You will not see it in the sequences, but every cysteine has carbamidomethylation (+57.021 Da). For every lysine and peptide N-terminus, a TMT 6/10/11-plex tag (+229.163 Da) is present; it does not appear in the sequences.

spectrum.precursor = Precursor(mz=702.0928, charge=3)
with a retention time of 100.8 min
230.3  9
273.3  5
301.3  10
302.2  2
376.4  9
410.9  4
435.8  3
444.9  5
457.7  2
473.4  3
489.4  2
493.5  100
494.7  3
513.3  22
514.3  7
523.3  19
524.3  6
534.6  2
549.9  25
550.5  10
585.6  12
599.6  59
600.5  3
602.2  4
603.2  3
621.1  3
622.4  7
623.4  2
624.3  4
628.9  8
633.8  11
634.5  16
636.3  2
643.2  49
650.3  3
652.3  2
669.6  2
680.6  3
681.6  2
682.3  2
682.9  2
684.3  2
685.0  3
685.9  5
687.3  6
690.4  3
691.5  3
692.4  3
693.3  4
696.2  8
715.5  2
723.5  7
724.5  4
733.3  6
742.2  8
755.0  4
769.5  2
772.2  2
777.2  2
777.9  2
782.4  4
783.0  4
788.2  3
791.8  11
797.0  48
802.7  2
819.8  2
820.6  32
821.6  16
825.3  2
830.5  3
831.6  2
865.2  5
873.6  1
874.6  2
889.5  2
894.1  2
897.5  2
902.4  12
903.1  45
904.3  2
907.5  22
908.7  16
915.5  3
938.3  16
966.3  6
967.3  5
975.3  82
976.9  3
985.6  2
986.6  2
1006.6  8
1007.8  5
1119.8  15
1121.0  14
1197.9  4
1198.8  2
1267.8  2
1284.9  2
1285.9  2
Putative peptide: APDKDIVSPTVFK, probability 0.99
Chemical formula: C89[13C]12H165N18[15N]3O26 | Calculated mass: 2103.2548 Da | Matched intensity: 57% | Backbone bonds with an ion: 10 of 12 | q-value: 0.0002 | From protein: E3 ubiquitin-protein ligase HERC2 (PAPYR_6903, A0ABQ8UH86) | Position in protein: 2107-2119 | Residues the ladder does not order: P2-D3, K4-D5
Marked peaks:
a1	273.3
b1	301.3
y1	376.4
b5++	493.5
b3	513.3
b3 13C	514.3
y2	523.3
y2 13C	524.3
b6++	549.9
b7++	599.6
y3	622.4
y3 13C	623.4
b8++	643.2
b9++	691.5
precursor-H2O+++	696.2
y4	723.5
y4 13C	724.5
b10++	742.2
b11++	791.8
y10++	797.0
y5	820.6
y5 13C	821.6
b12++	865.2
y12++	902.4
y6	907.5
b5	985.6
y7	1006.6
y7 13C	1007.8
y8	1119.8
b7	1197.9
b7 13C	1198.8
b8	1284.9
b8 13C	1285.9

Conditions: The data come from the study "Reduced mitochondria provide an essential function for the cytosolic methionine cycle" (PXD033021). The sample was taken from Paratrimastix pyriformis. Sample conditions: material: cells; tmt channels: differential centrifugation subcellular fractions (LOPIT). Digest: trypsin. Instrument: Orbitrap Fusion (fragmentation by CID). Fragments were measured at unit resolution, so match them within 0.5 m/z.